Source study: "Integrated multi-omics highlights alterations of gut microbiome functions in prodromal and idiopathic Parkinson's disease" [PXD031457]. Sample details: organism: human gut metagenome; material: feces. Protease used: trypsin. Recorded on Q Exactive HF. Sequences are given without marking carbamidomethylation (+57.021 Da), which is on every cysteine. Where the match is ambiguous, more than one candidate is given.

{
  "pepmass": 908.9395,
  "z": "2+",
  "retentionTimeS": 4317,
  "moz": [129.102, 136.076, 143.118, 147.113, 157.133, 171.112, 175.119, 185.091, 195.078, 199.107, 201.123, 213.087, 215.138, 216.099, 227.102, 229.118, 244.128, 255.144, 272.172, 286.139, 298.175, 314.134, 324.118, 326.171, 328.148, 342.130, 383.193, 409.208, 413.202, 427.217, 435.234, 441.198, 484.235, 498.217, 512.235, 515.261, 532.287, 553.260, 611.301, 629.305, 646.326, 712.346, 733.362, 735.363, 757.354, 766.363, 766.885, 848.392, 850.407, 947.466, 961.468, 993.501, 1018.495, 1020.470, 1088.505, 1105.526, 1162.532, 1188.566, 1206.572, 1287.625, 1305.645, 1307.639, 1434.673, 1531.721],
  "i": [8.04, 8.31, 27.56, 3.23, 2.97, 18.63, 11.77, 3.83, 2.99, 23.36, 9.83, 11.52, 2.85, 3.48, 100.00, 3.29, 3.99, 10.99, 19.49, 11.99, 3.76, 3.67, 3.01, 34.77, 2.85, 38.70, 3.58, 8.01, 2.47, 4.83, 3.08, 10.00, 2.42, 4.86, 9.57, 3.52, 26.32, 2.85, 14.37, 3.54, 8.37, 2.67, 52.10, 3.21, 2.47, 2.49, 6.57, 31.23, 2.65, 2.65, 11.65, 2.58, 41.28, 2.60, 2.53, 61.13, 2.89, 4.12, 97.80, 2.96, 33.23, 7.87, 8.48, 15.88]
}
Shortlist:
- GIDPEVTSGIDSNPYPR, very high
Mods: none
Elemental formula: C78H121N21O29
Theoretical neutral mass: 1815.8639 Da
Precursor error: +0.3 ppm
Share of listed intensity explained: 90%
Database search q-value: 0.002
Observed mass: 1815.864 Da
Order taken from the database: G1-I2
Fragment annotation:
m/z 175.119: y1
m/z 272.172: y2
m/z 435.234: y3
m/z 532.287: y4
m/z 646.326: y5
m/z 733.362: y6
m/z 848.392: y7
m/z 961.468: y8
m/z 1018.495: y9
m/z 1105.526: y10
m/z 553.260: y10 2+
m/z 1206.572: y11
m/z 1305.645: y12
m/z 1434.673: y13
m/z 1531.721: y14
m/z 766.363: y14 2+
m/z 171.112: b2
m/z 286.139: b3
m/z 383.193: b4
m/z 512.235: b5
m/z 611.301: b6
m/z 712.346: b7
m/z 255.144: y2-NH3
m/z 515.261: y4-NH3
m/z 629.305: y5-NH3
m/z 1088.505: y10-NH3
m/z 1188.566: y11-H2O
m/z 1287.625: y12-H2O
m/z 757.354: y14-H2O 2+
m/z 143.118: a2
m/z 484.235: a5
m/z 185.091: int(DP-CO)
m/z 199.107: int(PE-CO)
m/z 201.123: int(VT)
m/z 213.087: int(DP)
m/z 227.102: int(PE)
m/z 229.118: int(ID)
m/z 324.118: int(DPE-H2O)
m/z 326.171: int(IDP)
m/z 342.130: int(DPE)
m/z 427.217: int(PEVT)
m/z 441.198: int(DPEV)
m/z 136.076: Y immonium